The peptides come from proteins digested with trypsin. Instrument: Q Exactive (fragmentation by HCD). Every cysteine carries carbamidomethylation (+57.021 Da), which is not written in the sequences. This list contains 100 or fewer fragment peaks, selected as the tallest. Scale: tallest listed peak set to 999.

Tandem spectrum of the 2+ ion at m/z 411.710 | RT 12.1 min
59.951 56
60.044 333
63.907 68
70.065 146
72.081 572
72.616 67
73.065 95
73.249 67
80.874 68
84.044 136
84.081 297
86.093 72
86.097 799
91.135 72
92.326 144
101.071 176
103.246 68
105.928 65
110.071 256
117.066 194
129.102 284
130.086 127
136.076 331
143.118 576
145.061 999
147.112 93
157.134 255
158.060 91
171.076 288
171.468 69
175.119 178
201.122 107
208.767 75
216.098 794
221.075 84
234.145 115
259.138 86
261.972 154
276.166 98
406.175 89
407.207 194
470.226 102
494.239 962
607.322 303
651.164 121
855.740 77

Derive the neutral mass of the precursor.
Subtract 1.00728 from the m/z and multiply the result by 2: 821.405 Da.

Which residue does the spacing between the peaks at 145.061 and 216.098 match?
Difference 71.037, in line with alanine (A) (residue mass 71.037).

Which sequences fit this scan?
1. SGALSMTR [very strong, 99%]

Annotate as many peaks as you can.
[(60.044, "a1"), (86.097, "L/I immonium"), (117.066, "a2"), (145.061, "b2"), (175.119, "y1"), (201.122, "int(LS)"), (216.098, "b3"), (259.138, "y2-NH3"), (276.166, "y2"), (407.207, "y3"), (494.239, "y4"), (607.322, "y5")]